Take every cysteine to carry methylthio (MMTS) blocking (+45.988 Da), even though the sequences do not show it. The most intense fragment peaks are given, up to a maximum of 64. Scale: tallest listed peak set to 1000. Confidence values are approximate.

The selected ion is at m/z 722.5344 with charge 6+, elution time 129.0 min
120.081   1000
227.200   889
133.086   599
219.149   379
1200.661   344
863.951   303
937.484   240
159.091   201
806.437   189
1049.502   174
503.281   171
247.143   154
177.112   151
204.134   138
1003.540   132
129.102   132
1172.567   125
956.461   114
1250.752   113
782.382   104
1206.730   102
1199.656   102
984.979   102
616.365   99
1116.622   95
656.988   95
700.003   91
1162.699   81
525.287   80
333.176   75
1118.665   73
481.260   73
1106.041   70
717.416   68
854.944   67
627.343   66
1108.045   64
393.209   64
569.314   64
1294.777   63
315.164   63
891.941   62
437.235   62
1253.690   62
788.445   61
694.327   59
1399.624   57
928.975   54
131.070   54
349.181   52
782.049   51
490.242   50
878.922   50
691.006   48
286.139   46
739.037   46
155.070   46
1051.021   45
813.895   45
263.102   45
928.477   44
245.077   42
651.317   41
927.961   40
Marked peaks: 204.134 is y2, 333.176 is y3, 503.281 is y5, 616.365 is y6, 717.416 is y7, 788.445 is y8, 1003.540 is y10, 1116.622 is y11, 1253.690 is y12, 627.343 is y12++, 806.437 is y16++, 863.951 is y17++, 937.484 is y18++, 247.143 is b2, 490.242 is b4, 1108.045 is b20++, 739.037 is b20+++, 1172.567 is b21++, 782.049 is b21+++, 129.102 is y1-H2O, 315.164 is y3-H2O, 854.944 is y17-H2O++, 928.975 is y18-NH3++, 219.149 is a2, 245.077 is ED internal, 263.102 is FD internal, 286.139 is GVE internal, 120.081 is immonium F, 159.091 is immonium W, 782.382 is b21+++ isotope
Putative IDs:
1. VFWGVEVKPGKPHTHSPSEDELFDGSTLHLSQATLGLEGK - 90%
Calculated monoisotopic mass: 4329.1706 Da
Precursor error: -1.8 ppm
Bonds covered: 16 of 39
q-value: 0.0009
Source protein: FK506-binding protein (Mp_5g18010, A0AAF6BJJ2)
Protein positions: 2-41
Species: Marchantia polymorpha
Measured neutral mass: 4329.163 Da
Order not shown by the fragments: V1-F2, W3-G4, V5-D20, G25-L28, S31-Q32, G36-L37, G39-K40

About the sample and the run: The sample was sourced from Marchantia polymorpha. Protein digestion was performed with trypsin. Spectra were recorded on Orbitrap Exploris 480 using HCD fragmentation.